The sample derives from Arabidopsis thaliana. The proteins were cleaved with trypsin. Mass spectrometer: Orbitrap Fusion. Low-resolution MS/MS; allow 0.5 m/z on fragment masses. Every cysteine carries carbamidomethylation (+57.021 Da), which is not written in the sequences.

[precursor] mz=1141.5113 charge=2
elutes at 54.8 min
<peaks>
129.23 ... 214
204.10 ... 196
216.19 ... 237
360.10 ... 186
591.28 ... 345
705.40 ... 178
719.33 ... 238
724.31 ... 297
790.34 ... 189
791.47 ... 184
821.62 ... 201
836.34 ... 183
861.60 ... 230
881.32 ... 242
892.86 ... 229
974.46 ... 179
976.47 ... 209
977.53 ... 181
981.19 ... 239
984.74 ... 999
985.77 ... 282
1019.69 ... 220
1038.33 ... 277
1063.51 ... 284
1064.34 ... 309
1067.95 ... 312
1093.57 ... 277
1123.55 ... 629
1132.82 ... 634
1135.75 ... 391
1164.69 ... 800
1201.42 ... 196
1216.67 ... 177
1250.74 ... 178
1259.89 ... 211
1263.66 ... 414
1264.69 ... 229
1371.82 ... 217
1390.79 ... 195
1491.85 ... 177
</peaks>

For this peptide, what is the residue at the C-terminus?
Arginine, i.e. R.

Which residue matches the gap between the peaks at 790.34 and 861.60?
Gap of 71.26 observed, consistent with residue mass 71.04 for alanine (A).

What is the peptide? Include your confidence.
LNSEAM(ox)EEVVTSDAAQGPFDR
Confidence: firm, 99%

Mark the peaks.
984.74 (y18(2+)), 1164.69 (y11), 1132.82 (parent-H2O(2+)), 1263.66 (y12), 591.28 (y5), 1063.51 (y10), 719.33 (y6), 861.60 (y8), 1264.69 (y12 M+1), 976.47 (y9), 1201.42 (b11-H2O), 790.34 (y7), 1491.85 (y14)

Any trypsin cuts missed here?
Zero missed sites.